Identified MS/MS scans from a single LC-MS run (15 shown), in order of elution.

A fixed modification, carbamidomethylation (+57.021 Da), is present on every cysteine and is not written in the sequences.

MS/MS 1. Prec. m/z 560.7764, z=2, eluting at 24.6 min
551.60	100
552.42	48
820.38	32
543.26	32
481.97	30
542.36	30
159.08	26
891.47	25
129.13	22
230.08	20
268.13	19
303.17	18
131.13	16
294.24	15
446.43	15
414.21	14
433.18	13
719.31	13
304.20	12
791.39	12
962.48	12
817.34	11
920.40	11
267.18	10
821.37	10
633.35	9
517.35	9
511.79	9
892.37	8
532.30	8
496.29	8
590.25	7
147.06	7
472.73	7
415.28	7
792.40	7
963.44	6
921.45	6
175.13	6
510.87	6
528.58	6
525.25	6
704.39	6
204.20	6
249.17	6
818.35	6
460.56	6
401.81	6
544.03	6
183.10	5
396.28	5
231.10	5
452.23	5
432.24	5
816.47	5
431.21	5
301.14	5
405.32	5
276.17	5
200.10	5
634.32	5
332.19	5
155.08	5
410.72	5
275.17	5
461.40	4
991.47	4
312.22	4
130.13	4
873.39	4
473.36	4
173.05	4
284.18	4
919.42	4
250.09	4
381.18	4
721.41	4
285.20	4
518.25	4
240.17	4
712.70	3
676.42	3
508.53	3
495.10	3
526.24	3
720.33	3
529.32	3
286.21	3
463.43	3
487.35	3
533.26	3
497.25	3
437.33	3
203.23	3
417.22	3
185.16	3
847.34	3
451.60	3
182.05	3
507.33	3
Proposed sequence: SAAATEEEKGK - 0.99
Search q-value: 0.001
Taxon: Mus musculus
Order not shown by the fragments: none
Annotated peaks: 551.60 parent-H2O++, 820.38 y7, 481.97 y9++, 159.08 b2, 891.47 y8, 129.13 y1-H2O, 230.08 b3, 131.13 a2, 446.43 y8++, 719.31 y6, 962.48 y9, 821.37 y7 M+1, 517.35 y10++, 892.37 y8 M+1, 590.25 y5, 147.06 y1, 963.44 y9 M+1, 204.20 y2, 301.14 b4, 332.19 y3, 873.39 y8-H2O, 720.33 y6 M+1

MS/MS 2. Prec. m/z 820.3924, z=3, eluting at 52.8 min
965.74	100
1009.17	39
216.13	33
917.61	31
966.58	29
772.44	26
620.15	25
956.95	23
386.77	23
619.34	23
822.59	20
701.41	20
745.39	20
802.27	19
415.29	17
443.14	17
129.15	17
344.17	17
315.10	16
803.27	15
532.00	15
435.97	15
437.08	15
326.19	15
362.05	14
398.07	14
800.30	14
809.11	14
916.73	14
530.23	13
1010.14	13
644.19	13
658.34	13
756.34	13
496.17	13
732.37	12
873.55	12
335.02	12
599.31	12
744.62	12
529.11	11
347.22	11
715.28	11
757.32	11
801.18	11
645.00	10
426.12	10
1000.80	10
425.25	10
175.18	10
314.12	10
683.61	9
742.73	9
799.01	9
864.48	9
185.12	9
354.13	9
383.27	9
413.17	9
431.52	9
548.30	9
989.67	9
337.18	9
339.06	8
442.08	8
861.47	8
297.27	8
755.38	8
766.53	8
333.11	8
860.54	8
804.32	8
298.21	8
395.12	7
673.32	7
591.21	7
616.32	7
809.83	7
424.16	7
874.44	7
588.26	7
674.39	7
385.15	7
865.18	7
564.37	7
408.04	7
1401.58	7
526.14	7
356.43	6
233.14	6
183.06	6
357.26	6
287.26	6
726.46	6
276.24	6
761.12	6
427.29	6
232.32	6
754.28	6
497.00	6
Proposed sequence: GASQVSPSEQSPEADEKLSGQATR - 0.99
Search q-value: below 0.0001
Taxon: Mus musculus
Order not shown by the fragments: G1-A2, P7-S8, Q10-S11, P12-E13, A14-D15, S19-Q21
Annotated peaks: 965.74 y18++, 1009.17 y19++, 216.13 b3, 619.34 y6, 701.41 y13++, 415.29 a5, 443.14 b5, 129.15 b2, 344.17 b4, 326.19 b4-H2O, 809.11 y15++, 530.23 b6, 732.37 y7, 873.55 y16++, 599.31 a7, 347.22 y3, 425.25 b5-H2O, 175.18 y1, 864.48 b17++ or y16-H2O++, 989.67 y9, 860.54 y8, 588.26 y11++, 1401.58 y13, 276.24 y2

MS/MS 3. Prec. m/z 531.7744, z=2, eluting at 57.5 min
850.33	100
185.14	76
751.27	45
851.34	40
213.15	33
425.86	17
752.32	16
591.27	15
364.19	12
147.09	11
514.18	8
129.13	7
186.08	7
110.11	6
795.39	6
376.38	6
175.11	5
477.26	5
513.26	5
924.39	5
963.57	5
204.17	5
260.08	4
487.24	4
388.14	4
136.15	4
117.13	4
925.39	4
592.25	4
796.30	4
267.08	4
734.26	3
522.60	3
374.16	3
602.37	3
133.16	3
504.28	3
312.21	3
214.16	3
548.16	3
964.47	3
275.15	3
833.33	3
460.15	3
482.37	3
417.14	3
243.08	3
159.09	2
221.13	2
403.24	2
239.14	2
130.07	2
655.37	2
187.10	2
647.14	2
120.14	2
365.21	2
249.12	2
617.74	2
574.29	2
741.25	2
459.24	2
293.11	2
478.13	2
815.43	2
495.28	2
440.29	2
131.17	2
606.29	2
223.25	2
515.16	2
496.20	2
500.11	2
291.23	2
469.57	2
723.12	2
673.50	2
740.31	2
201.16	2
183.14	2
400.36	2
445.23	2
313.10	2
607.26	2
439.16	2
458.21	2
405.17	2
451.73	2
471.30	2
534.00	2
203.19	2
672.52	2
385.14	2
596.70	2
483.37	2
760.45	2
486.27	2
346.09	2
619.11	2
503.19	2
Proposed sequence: VIVCNLCGK - 0.99
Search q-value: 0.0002
Taxon: Mus musculus
Order not shown by the fragments: none
Annotated peaks: 850.33 y7, 185.14 a2, 751.27 y6, 851.34 y7 M+1, 213.15 b2, 425.86 y7++, 752.32 y6 M+1, 591.27 y5, 364.19 y3, 147.09 y1, 129.13 y1-H2O, 477.26 y4, 963.57 y8, 204.17 y2, 592.25 y5 M+1, 734.26 y6-NH3, 312.21 b3, 964.47 y8 M+1, 833.33 y7-NH3, 239.14 y4++, 365.21 y3 M+1, 574.29 y5-NH3, 459.24 y4-H2O, 478.13 y4 M+1

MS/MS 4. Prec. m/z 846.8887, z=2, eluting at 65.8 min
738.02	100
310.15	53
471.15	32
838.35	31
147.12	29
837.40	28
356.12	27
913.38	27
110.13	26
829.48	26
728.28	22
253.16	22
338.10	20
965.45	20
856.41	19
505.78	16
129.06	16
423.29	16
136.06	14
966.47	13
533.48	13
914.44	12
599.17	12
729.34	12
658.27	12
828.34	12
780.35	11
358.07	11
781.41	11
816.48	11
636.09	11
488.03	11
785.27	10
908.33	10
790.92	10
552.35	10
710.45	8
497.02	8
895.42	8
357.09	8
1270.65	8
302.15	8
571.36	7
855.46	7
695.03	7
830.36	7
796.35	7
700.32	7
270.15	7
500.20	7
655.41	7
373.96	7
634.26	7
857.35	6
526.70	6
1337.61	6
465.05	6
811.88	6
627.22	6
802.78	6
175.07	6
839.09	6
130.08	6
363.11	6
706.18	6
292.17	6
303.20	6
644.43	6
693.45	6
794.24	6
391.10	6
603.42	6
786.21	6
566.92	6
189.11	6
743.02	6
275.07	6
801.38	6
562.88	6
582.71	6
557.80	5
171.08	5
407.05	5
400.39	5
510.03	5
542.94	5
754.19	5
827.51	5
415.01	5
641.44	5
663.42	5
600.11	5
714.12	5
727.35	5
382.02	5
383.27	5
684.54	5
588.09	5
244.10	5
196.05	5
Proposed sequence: AFHDQEGAGPMEIYK - 0.99
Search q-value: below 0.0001
Taxon: Mus musculus
Order not shown by the fragments: A1-F2
Annotated peaks: 738.02 y13++, 310.15 y2, 471.15 b4, 147.12 y1, 837.40 y7, 356.12 b3, 913.38 b9, 110.13 imm H, 728.28 b6, 338.10 b3-H2O, 965.45 y9, 856.41 b8, 505.78 b10++, 129.06 y1-H2O, 423.29 y3, 136.06 imm Y, 966.47 y9 M+1, 914.44 b9 M+1, 599.17 b5, 729.34 b6 M+1, 828.34 a8, 780.35 y6, 785.27 b7, 908.33 y8, 552.35 y4, 895.42 b9-H2O, 357.09 b3 M+1, 1270.65 b12, 700.32 a6, 857.35 b8 M+1, 1337.61 y12, 292.17 y2-H2O, 786.21 b7 M+1, 600.11 b5 M+1

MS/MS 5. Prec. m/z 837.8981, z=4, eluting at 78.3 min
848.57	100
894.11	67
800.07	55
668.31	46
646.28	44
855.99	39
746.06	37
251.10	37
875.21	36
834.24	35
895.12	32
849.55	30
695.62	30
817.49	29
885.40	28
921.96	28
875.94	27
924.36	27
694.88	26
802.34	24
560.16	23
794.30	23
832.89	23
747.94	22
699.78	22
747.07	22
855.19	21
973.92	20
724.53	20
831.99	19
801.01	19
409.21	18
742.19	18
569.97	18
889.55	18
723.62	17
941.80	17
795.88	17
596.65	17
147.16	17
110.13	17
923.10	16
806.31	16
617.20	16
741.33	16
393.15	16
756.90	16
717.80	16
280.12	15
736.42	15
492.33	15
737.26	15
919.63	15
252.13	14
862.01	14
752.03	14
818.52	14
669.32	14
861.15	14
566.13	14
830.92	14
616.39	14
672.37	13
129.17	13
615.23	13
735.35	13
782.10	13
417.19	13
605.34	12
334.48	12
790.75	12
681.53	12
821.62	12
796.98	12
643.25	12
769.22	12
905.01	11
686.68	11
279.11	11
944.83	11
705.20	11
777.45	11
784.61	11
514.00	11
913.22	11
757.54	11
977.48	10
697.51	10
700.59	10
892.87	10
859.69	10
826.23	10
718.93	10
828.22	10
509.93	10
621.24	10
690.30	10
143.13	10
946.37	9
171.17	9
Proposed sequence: VANEESEHNQAPTVFPSLGTSEEGGLPHTSAR - 0.90
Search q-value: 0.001
Taxon: Mus musculus
Order not shown by the fragments: V1-A2, N3-Q10, A11-V14, L18-L26, P27-R32
Annotated peaks: 848.57 y17++, 800.07 y16++, 668.31 y6, 921.96 y18++, 875.94 b16++, 569.97 b10++, 110.13 imm H, 741.33 b7-H2O, 919.63 b17++, 669.32 y6 M+1, 143.13 a2 or b3++, 171.17 b2

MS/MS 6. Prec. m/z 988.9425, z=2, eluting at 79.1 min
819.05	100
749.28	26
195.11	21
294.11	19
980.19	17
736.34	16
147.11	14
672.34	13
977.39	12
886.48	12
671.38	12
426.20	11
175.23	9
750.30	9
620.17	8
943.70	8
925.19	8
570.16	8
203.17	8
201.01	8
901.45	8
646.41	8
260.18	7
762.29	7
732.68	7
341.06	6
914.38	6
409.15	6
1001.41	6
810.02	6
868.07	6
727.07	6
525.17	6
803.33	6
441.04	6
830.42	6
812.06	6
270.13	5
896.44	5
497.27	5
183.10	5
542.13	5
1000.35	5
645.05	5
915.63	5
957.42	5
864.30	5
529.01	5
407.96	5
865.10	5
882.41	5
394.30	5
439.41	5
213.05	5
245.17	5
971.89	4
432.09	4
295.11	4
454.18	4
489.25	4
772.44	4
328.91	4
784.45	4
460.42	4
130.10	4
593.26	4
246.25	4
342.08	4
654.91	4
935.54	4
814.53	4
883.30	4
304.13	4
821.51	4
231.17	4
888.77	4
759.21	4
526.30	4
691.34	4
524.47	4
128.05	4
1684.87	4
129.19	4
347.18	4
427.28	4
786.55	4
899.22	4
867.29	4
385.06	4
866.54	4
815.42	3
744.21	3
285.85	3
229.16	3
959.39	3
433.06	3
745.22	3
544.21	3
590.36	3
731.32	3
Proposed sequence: AGPDLASCLDIDECRER - 0.99
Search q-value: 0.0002
Taxon: Mus musculus
Order not shown by the fragments: A1-G2, P3-D4, S7-C8, L9-D10
Annotated peaks: 819.05 y13++, 749.28 y5, 980.19 parent-H2O++, 977.39 y7, 426.20 a5, 175.23 y1, 750.30 y5 M+1, 620.17 y4, 925.19 y15++, 341.06 b4, 525.17 b6, 497.27 a6, 1000.35 b10, 864.30 y6, 454.18 b5, 772.44 b8, 460.42 y3, 304.13 y2, 959.39 y7-H2O, 731.32 y5-H2O

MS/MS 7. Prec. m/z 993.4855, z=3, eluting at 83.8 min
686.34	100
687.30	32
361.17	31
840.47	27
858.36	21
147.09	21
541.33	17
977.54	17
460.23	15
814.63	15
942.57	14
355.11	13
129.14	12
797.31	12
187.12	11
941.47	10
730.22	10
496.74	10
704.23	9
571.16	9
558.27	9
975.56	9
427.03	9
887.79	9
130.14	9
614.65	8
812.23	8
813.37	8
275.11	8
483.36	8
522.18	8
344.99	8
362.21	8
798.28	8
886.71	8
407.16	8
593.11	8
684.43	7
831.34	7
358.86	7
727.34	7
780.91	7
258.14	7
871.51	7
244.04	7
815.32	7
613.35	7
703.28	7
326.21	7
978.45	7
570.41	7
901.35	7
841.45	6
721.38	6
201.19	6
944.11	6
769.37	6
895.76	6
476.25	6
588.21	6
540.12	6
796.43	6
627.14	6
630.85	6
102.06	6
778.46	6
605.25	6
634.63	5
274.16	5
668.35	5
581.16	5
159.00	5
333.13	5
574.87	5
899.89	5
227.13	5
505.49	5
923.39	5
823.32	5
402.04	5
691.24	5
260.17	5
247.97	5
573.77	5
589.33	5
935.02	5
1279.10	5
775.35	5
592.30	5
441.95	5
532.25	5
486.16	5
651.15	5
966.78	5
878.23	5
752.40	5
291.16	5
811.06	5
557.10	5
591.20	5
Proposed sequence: KILEENITSAEASGEQDGEYQPEVTLK - 0.99
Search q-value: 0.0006
Taxon: Mus musculus
Order not shown by the fragments: K1-L3, I7-T8, S9-E11, A12-E19, Y20-Q21, P22-E23
Annotated peaks: 686.34 y6, 687.30 y6 M+1, 361.17 y3, 840.47 b7 or y15++, 147.09 y1, 977.54 y8, 460.23 y4, 355.11 b3, 129.14 y1-H2O, 797.31 y14++ or y7-NH3, 941.47 b8, 614.65 b11++, 362.21 y3 M+1, 727.34 b6, 613.35 b5, 978.45 y8 M+1, 796.43 y7-H2O, 668.35 y6-H2O, 260.17 y2

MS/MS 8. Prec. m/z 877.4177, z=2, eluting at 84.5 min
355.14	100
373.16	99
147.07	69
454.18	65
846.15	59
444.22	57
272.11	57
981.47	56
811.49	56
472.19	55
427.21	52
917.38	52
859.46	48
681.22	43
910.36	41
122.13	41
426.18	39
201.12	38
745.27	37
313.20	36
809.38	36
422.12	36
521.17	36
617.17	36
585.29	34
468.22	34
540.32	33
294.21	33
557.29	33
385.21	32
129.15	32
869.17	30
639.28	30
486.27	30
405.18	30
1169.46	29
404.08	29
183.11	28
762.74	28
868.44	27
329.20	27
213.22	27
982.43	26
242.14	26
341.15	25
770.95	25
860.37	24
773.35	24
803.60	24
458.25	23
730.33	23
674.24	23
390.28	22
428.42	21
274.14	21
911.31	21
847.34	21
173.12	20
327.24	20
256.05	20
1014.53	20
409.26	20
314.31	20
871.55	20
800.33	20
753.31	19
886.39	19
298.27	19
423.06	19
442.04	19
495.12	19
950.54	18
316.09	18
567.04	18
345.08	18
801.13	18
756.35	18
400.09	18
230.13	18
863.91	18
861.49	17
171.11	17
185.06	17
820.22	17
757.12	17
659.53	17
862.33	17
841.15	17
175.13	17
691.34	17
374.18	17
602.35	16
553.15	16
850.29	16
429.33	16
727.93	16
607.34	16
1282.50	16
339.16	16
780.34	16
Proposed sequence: VGDTVLGMATQCVQM[Oxidation]K - 0.99
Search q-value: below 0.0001
Taxon: Mus musculus
Order not shown by the fragments: V1-D3, G7-M8
Annotated peaks: 355.14 b4-H2O, 373.16 b4, 147.07 y1, 454.18 b5-H2O, 444.22 a5, 272.11 b3, 981.47 y8, 472.19 b5, 681.22 y5, 910.36 y7, 809.38 y6, 422.12 y3, 521.17 y4, 585.29 b6, 294.21 y2, 129.15 a2 or y1-H2O, 405.18 y3-NH3, 1169.46 y10, 404.08 y3-H2O, 868.44 parent-H2O++, 982.43 y8 M+1, 773.35 b8, 911.31 y7 M+1, 345.08 a4, 691.34 y12++, 374.18 b4 M+1, 1282.50 y11

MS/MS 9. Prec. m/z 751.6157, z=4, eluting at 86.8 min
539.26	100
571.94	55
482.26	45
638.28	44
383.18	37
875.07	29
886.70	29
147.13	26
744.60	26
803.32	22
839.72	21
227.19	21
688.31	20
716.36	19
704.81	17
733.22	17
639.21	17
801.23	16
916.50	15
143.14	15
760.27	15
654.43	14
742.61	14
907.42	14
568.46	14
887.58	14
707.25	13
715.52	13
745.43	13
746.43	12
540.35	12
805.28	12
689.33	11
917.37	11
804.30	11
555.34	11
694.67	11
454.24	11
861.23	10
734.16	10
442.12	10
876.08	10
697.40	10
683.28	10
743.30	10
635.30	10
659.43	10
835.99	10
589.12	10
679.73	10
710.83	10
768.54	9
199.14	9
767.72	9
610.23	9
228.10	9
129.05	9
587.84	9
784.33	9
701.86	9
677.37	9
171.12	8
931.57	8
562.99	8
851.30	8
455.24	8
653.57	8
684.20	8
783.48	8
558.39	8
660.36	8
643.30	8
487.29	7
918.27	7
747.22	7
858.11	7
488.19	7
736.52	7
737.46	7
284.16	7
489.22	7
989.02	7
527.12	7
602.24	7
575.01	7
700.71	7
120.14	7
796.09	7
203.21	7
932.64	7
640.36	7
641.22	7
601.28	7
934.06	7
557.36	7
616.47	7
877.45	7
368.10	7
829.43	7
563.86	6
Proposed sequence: SYVHSDAFADDVGKGQAIPELDSNLQAR - 0.99
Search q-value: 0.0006
Order not shown by the fragments: S1-A7, A9-V12, G13-A17, P19-E20, N24-R28
Annotated peaks: 571.94 y10++, 875.07 b17++, 803.32 y7, 688.31 y6, 916.50 y8, 760.27 b7, 654.43 b12++, 907.42 b8, 917.37 y8 M+1, 804.30 y7 M+1, 454.24 b8++, 931.57 b18++, 120.14 imm F, 601.28 y5

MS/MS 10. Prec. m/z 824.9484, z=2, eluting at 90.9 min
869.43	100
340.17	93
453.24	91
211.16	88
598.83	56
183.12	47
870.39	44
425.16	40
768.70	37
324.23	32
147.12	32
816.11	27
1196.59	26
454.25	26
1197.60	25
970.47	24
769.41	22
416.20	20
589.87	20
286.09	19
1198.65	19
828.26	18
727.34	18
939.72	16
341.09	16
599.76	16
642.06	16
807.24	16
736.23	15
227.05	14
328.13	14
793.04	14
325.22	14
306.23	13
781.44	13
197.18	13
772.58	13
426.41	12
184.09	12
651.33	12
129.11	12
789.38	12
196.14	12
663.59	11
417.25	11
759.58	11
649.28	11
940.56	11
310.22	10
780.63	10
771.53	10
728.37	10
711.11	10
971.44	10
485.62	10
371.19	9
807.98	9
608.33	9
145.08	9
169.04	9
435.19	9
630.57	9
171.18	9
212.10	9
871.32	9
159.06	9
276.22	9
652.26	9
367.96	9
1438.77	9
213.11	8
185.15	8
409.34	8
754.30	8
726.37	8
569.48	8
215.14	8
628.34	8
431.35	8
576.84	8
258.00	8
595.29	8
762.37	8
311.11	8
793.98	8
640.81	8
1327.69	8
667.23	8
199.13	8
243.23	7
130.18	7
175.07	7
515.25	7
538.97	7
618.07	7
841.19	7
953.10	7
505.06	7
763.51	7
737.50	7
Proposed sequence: LPLEPETPGSLVGSPR - 0.99
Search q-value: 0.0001
Order not shown by the fragments: P5-E6, P8-S10, G13-P15
Annotated peaks: 869.43 y9, 453.24 b4, 211.16 b2, 598.83 y12++, 183.12 a2, 870.39 y9 M+1, 425.16 a4, 768.70 y15++, 324.23 b3, 816.11 parent-H2O++, 1196.59 y12, 454.25 b4 M+1, 1197.60 y12 M+1, 970.47 y10, 416.20 y4, 306.23 b3-H2O, 651.33 a6, 971.44 y10 M+1, 435.19 b4-H2O, 1438.77 y14, 628.34 y6, 762.37 b7-H2O, 175.07 y1, 515.25 y5

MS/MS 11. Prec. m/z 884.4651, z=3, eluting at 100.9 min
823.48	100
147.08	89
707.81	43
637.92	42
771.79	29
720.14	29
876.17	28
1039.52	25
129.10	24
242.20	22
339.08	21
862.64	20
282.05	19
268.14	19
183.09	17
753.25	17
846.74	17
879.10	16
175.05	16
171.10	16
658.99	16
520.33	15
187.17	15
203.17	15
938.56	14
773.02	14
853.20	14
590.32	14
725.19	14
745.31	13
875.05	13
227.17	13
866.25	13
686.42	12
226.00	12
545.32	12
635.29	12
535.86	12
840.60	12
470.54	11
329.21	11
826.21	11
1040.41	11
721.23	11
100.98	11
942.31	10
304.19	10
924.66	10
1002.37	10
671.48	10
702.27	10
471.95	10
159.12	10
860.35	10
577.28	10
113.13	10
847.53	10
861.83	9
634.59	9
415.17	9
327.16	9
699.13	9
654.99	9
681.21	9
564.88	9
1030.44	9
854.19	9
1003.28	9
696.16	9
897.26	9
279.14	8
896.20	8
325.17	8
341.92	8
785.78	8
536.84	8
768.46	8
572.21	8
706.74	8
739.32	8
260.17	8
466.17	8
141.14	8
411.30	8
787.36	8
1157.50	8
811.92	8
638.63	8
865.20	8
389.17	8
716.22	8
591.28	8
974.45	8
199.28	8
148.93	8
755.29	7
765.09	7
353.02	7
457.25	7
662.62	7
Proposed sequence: [Acetyl]-AAPLGPVKFWKPGTEGPGVSISEER - 0.99
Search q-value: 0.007
Taxon: Mus musculus
Order not shown by the fragments: A1-A2, L4-V7, P12-E15, G16-P17, G18-V19, S20-I21, S22-E23
Annotated peaks: 823.48 y23+++, 707.81 y14++, 771.79 y15++, 720.14 y6, 876.17 y8, 282.05 b3, 175.05 y1, 520.33 y4, 938.56 y17++, 721.23 y6 M+1, 304.19 y2, 1002.37 y18++, 159.12 imm W, 1030.44 y10, 811.92 b15++, 865.20 y16++

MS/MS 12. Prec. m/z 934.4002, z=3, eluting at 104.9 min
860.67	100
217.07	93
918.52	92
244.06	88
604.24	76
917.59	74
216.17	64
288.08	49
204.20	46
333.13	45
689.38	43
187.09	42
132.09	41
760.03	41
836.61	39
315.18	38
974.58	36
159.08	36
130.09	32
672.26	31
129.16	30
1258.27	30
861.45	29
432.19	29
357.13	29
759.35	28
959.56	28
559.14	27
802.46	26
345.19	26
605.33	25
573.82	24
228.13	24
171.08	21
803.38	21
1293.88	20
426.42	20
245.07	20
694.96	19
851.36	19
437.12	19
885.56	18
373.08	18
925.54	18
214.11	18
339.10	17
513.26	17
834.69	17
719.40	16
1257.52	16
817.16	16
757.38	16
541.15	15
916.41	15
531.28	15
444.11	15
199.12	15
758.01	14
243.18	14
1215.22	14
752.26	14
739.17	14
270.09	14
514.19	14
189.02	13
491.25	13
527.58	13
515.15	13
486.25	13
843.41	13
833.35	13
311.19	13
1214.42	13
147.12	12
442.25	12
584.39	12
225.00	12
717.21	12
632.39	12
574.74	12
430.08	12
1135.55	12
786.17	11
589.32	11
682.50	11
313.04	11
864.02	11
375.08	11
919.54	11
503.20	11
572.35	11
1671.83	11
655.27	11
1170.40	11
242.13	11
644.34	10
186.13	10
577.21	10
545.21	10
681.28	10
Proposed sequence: GWTDACEM[Oxidation]YCTQDLHDLGSLVEGK - 0.99
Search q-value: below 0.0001
Taxon: Mus musculus
Order not shown by the fragments: G1-W2, D4-A5, C6-Y9, C10-Q12, L14-H15
Annotated peaks: 217.07 y4++, 244.06 b2, 917.59 y9, 216.17 a2, 204.20 y2, 333.13 y3, 689.38 y7, 187.09 y2-NH3, 760.03 b12++, 836.61 y15++, 315.18 y3-H2O, 159.08 imm W, 130.09 y1-NH3, 129.16 y1-H2O, 432.19 y4, 802.46 y8, 345.19 b3, 513.26 b5-H2O, 531.28 b5, 147.12 y1, 442.25 b4-H2O, 584.39 y11++, 632.39 y6, 503.20 a5, 1671.83 y15, 186.13 y2-H2O, 545.21 y5

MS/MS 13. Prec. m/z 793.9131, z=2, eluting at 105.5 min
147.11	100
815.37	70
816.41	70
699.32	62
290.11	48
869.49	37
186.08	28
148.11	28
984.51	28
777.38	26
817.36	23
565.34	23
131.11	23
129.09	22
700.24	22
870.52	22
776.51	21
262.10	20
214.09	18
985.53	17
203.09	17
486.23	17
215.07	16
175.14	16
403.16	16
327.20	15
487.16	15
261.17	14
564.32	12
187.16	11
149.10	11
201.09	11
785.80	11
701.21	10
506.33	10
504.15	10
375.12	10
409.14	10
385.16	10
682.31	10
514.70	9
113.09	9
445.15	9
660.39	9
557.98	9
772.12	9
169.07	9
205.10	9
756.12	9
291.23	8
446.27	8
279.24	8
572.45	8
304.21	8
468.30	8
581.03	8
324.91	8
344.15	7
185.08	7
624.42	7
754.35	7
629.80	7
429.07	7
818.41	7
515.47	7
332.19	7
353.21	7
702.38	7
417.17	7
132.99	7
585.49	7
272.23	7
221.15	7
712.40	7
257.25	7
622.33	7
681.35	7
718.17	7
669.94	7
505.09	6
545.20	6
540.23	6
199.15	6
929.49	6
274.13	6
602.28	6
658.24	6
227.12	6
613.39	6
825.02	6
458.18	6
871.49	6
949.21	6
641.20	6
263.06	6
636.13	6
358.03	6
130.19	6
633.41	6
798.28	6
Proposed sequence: CELTVDGLPLSLNR - 0.99
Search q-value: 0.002
Taxon: Mus musculus
Order not shown by the fragments: C1-E2, G7-L8, L10-N13
Annotated peaks: 699.32 y6, 290.11 b2, 869.49 y8, 984.51 y9, 870.52 y8 M+1, 262.10 a2, 486.23 b4-H2O, 175.14 y1, 403.16 b3, 504.15 b4, 375.12 a3, 385.16 b3-H2O, 132.99 a1, 681.35 y6-H2O, 602.28 y5

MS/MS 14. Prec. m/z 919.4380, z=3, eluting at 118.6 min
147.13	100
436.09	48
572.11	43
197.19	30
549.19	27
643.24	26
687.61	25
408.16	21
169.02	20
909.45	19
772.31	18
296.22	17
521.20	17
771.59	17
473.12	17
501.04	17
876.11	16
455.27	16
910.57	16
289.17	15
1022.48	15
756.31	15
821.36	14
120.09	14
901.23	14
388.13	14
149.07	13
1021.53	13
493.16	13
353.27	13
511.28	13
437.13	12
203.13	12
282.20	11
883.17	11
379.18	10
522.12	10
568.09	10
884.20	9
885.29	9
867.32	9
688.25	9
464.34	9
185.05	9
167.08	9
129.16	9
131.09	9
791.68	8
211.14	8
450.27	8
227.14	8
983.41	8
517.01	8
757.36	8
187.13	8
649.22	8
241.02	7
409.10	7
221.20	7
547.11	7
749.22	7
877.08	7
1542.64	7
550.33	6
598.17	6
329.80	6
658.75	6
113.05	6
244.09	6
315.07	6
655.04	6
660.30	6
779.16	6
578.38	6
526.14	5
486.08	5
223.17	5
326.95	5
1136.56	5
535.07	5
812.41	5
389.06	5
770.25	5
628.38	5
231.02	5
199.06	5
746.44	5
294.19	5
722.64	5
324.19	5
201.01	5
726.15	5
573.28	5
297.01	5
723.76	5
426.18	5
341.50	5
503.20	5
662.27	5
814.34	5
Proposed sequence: [Acetyl]-MDFLLSQEPASTCVPEPASQHTLR - 0.99
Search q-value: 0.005
Order not shown by the fragments: M1-D2, Q7-E8, P9-A10, S11-E16, A18-Q20, H21-R24
Annotated peaks: 436.09 b3, 549.19 b4, 408.16 a3, 909.45 y8, 521.20 a4, 876.11 y16++, 455.27 y8++, 289.17 b2, 120.09 imm F, 1021.53 y9-NH3, 437.13 b3 M+1, 791.68 y14++, 749.22 b6, 550.33 b4 M+1, 526.14 y4, 812.41 y7, 662.27 b5

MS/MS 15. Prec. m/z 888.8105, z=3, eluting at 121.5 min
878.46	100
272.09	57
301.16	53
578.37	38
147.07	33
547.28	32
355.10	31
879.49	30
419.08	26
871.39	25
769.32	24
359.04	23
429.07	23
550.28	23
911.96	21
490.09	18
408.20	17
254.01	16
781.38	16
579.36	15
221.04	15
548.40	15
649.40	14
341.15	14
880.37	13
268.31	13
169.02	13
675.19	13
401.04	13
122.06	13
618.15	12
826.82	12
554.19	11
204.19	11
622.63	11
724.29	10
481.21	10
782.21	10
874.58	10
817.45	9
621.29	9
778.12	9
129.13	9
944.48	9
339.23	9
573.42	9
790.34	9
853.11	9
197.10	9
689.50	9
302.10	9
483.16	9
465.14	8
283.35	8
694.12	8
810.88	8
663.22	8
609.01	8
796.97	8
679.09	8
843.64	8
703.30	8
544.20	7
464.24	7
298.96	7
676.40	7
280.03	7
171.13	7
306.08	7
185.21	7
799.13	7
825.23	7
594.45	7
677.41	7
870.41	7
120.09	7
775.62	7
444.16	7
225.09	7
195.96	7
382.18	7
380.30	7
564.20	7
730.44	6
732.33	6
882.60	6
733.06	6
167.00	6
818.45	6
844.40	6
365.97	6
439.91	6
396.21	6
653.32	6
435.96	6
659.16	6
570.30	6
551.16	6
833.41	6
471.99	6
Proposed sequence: [Acetyl]-ASAM[Oxidation]AGAGPAPGLPVAGGPVVPGPGVGIPGK - 0.99
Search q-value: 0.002
Taxon: Mus musculus
Order not shown by the fragments: A1-A3, P9-A10, P11-L13, P14-A16, G17-V21, P24-G25, V26-I28
Annotated peaks: 878.46 y10, 272.09 b3, 301.16 y3, 147.07 y1, 547.28 b6, 879.49 y10 M+1, 419.08 b4, 911.96 y21++, 490.09 b5, 781.38 y9, 548.40 b6 M+1, 675.19 b8, 618.15 b7, 204.19 y2, 724.29 y8, 782.21 y9 M+1, 778.12 y18++, 689.50 b16++, 396.21 y4-H2O, 570.30 y6

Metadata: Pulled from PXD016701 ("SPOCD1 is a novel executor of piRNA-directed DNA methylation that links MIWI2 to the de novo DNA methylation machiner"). The biological source of the sample is Mus musculus. The study asks how the piRNA-guided protein MIWI2 directs de novo DNA methylation of young transposable elements in male foetal germ cells. Anti-HA affinity purifications from foetal testes of mice carrying HA-tagged SPOCD1 were compared with the same purification from wild-type testes to find SPOCD1-associated proteins, with lysates treated with benzonase. Sample details: material: foetal testis; time: embryonic day 16.5; genotype: wild type; treatment: benzonase; extract: anti-HA immunoprecipitation. The peptides result from digestion with trypsin. For these measurements the instrument was Orbitrap Fusion Lumos and fragmentation was done by HCD. Fragment tolerance: 0.5 m/z.